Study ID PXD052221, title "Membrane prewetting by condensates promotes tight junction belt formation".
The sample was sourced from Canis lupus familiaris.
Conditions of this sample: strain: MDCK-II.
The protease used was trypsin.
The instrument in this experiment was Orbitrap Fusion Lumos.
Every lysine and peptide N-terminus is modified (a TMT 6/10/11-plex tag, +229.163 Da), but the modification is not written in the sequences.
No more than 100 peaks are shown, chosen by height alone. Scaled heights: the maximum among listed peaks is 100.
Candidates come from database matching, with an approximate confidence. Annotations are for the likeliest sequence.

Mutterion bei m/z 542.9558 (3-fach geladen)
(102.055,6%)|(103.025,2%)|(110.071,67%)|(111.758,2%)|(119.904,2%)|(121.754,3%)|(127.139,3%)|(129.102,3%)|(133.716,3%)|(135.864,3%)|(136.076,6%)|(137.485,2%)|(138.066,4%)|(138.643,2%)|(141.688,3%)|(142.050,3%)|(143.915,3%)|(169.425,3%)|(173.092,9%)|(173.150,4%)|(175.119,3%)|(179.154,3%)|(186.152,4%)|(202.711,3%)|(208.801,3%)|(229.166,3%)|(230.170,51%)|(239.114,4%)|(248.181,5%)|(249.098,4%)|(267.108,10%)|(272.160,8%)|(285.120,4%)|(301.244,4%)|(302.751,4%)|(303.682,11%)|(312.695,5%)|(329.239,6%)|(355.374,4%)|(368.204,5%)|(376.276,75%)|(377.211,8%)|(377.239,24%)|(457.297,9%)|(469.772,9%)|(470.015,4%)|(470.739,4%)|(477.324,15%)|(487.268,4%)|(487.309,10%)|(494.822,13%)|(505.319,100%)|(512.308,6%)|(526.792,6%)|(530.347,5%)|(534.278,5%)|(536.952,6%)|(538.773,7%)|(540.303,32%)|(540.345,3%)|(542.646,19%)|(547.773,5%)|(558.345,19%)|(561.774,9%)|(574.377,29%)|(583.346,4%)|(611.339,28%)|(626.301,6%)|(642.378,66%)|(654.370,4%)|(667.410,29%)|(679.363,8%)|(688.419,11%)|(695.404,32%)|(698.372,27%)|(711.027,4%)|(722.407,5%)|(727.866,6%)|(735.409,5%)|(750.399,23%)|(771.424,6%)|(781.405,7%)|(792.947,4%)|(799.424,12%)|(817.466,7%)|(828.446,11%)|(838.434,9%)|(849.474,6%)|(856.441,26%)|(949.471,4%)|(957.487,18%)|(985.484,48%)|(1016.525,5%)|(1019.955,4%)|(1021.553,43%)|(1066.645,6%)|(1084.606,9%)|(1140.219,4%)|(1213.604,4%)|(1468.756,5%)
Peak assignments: y1 +K = 376.28 | y2 +E = 505.32 | y3 +H = 642.38 | y4 +E = 771.42 | y5 +G = 828.45 | y7 +ST = 1016.53 | b1 +F = 377.24 | b2 +Y = 540.30 | b3 +A = 611.34 | b4 +S = 698.37 | b5 +T = 799.42 | b6 +G = 856.44 | b7 +E = 985.48 | b8(2+) +H = 561.77 | b9(2+) +E = 626.30 | y2-H2O = 487.31 | y4-H2O(2+) = 377.21 | b5-H2O = 781.41 | b6-H2O = 838.43 | a2 = 512.31 | a3 = 583.35 | a7 = 957.49 | prec-H2O(3+) = 536.95 | internal EH-CO = 239.11 | internal EH-H2O = 249.10 | internal EH = 267.11 | imm E = 102.06 | imm H = 110.07 | imm Y = 136.08 | intact tag = 230.17 | reporter ion = 127.14
Assignment: FYASTGEHEK (99%)
Molecular formula: C68[13C]8H113N15[15N]2O22
Calculated mass: 1625.8455 Da
Intensity explained: 58%
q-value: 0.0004
Precursor neutral mass: 1625.846 Da
Stretches of unproven order: none